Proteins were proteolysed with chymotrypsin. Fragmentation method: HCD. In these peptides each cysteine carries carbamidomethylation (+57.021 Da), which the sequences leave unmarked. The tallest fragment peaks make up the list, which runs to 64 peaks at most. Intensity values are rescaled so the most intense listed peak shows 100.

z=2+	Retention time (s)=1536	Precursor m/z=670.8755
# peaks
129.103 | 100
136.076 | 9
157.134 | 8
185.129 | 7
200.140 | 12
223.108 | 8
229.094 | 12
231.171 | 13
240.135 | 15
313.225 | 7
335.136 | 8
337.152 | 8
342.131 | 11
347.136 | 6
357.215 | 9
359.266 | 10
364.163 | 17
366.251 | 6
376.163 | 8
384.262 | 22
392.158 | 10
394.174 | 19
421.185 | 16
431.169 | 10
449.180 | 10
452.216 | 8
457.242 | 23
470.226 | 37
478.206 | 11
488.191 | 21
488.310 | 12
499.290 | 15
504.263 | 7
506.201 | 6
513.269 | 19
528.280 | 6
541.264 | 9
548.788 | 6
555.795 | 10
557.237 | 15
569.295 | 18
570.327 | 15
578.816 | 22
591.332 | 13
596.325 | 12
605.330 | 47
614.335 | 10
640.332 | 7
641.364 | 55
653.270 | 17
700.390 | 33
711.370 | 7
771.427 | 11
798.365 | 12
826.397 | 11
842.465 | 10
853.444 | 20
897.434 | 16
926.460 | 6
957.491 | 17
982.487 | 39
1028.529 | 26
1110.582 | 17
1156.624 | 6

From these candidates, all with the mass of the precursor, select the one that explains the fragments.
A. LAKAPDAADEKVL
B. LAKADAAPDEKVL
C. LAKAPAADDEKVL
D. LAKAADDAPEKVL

Answer B: LAKADAAPDEKVL.

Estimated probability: 0.99
Ions assigned:
231.171 y2+
359.266 y3+
488.310 y4+
700.390 y6+
771.427 y7+
842.465 y8+
957.491 y9+
1028.529 y10+
1156.624 y11+
578.816 y11++
614.335 y12++
185.129 b2+
313.225 b3+
384.262 b4+
499.290 b5+
570.327 b6+
641.364 b7+
853.444 b9+
982.487 b10+
1110.582 b11+
555.795 b11++
605.330 b12++
366.251 b4-H2O+
596.325 b12-H2O++
157.134 a2+
200.140 internal AK
240.135 internal AAP
342.131 internal PDE
357.215 internal EKV
470.226 internal PDEK
569.295 internal PDEKV